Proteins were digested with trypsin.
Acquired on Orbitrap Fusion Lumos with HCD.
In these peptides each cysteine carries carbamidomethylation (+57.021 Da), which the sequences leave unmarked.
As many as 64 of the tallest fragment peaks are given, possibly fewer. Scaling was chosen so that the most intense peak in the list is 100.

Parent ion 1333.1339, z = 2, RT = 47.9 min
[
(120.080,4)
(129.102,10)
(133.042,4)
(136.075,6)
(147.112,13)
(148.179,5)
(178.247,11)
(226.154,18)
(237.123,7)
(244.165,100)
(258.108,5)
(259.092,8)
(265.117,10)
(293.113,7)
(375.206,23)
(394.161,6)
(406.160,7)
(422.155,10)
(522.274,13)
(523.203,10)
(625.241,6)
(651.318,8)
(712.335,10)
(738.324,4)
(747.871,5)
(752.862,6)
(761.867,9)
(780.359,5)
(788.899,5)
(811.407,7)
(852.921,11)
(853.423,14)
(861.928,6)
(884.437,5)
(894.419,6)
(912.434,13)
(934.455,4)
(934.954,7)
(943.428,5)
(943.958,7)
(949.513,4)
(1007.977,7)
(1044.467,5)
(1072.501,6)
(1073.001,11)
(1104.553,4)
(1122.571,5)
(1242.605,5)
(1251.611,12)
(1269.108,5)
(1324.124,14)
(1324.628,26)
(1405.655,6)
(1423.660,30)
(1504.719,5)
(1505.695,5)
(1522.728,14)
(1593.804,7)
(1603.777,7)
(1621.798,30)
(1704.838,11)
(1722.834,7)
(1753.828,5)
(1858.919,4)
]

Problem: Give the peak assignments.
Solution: 147.112 (y1), 244.165 (y2), 375.206 (y3), 522.274 (y4), 651.318 (y5), 780.359 (y6), 943.428 (y7), 1044.467 (y8), 1242.605 (y10), 1753.828 (y15), 258.108 (b2), 912.434 (b8), 1122.571 (b10), 1251.611 (b11), 1423.660 (b13), 712.335 (b13^2+), 1522.728 (b14), 761.867 (b14^2+), 1621.798 (b15), 811.407 (b15^2+), 1722.834 (b16), 861.928 (b16^2+), 1007.977 (b18^2+), 1072.501 (b19^2+), 129.102 (y1-H2O), 226.154 (y2-H2O), 625.241 (b6-H2O), 738.324 (b7-H2O), 894.419 (b8-H2O), 1104.553 (b10-H2O), 1405.655 (b13-H2O), 1504.719 (b14-H2O), 1505.695 (b14-NH3), 752.862 (b14-H2O^2+), 1603.777 (b15-H2O), 1704.838 (b16-H2O), 852.921 (b16-H2O^2+), 934.455 (b17-H2O^2+), 884.437 (a8), 1593.804 (a15), 1324.124 (precursor-H2O^2+), 1324.628 (precursor-NH3^2+), 237.123 (internal-TY-CO), 259.092 (internal-EE), 265.117 (internal-TY), 293.113 (internal-YE), 394.161 (internal-TYE), 406.160 (internal-EEF), 422.155 (internal-YEE), 523.203 (internal-TYEE), 120.080 (F immonium), 133.042 (C(cam) immonium), 136.075 (Y immonium), 853.423 (b16-H2O^2+ 13C), 934.954 (b17-H2O^2+ 13C), 1073.001 (b19^2+ 13C)

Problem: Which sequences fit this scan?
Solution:
1) EQCGPALRPIEGDVVTYEEFMPK (very strong, 99%)